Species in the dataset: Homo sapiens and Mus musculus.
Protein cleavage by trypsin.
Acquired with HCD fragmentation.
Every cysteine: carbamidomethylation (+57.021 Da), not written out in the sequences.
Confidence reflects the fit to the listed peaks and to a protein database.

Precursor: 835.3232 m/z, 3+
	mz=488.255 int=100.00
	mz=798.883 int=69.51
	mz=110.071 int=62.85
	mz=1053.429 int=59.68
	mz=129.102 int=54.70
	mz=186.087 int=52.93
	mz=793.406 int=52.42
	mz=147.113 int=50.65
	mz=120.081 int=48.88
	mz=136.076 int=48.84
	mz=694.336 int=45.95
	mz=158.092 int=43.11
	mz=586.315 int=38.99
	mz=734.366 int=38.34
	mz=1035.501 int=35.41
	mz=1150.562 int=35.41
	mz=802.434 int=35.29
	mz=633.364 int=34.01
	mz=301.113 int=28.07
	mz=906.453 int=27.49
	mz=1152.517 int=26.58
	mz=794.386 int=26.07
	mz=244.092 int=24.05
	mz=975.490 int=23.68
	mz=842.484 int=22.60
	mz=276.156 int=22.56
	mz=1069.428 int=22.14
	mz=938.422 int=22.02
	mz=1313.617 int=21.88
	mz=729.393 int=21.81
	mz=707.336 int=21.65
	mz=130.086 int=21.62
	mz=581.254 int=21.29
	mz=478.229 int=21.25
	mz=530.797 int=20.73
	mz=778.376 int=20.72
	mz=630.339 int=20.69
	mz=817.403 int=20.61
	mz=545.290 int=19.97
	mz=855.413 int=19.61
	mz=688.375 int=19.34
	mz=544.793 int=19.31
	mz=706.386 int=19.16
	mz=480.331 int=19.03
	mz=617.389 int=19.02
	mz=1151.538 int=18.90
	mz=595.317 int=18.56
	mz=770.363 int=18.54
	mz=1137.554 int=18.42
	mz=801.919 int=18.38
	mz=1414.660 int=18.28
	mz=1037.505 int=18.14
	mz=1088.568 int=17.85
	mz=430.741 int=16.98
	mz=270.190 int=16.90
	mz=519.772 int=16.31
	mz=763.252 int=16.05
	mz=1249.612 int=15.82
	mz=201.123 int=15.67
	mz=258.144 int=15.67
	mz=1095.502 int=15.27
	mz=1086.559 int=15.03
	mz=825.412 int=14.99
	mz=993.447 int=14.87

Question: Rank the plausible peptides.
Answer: NADMSEDM(ox)QQDAVDCATQAMEK (90%); alternatively NADM(ox)SEDMQQDAVDCATQAMEK (5%)

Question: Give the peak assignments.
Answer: 1053.429 = y9+, 129.102 = y1-H2O+, 186.087 = b2+, 147.113 = y1+, 158.092 = a2+, 301.113 = b3+, 1152.517 = y10+, 276.156 = y2+, 938.422 = y8+, 707.336 = y6+, 130.086 = y1-NH3+, 478.229 = y4+, 778.376 = y7+, 763.252 = b7+, 258.144 = y2-H2O+

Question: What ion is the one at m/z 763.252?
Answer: The ion observed at m/z 763.252 is b7+. It represents the first 7 residues (NADMSED), charge 1+.

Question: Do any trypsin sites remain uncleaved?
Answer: None were missed.

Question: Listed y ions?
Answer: y1, y2, y4, y6, y7, y8, y9 and y10.

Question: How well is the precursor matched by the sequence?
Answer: The calculated m/z is 835.3275, so the error is -5.2 ppm.